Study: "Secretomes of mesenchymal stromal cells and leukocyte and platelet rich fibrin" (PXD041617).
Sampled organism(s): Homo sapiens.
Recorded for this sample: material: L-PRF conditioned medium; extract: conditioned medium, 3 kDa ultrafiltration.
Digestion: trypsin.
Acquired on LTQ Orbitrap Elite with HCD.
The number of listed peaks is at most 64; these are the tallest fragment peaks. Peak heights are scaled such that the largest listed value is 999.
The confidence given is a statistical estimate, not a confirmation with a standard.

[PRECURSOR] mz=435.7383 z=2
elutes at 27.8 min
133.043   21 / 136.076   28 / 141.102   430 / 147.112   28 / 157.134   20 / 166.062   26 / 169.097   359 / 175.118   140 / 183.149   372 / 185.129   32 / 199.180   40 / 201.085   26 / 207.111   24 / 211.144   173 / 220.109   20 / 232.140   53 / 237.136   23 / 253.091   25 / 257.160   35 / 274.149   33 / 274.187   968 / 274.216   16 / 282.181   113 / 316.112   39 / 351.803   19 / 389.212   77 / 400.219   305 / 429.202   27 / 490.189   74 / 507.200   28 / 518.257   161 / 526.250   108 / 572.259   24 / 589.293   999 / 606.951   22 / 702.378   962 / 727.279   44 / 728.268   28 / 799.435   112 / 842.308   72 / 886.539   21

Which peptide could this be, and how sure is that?
APLAEDVR
Probability correct: 99%
Lower-ranked matches: n/a

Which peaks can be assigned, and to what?
175.118 y1+
274.187 y2+
389.212 y3+
518.257 y4+
589.293 y5+
702.378 y6+
799.435 y7+
400.219 y7++
169.097 b2+
282.181 b3+
257.160 y2-NH3+
141.102 a2+
157.134 int. LA-CO
183.149 int. PL-CO
185.129 int. LA
201.085 int. AE
211.144 int. PL
316.112 int. AED
526.250 int. PLAED

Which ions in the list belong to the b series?
b2 and b3.

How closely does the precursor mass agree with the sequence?
Referenced to the computed m/z of 435.7376, the error is +1.6 ppm.

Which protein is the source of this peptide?
Apolipoprotein A-IV (APOA4, P06727), residues 268 to 275.

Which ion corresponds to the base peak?
m/z 589.293 represents y5+, namely the last 5 residues (AEDVR), charge 1+.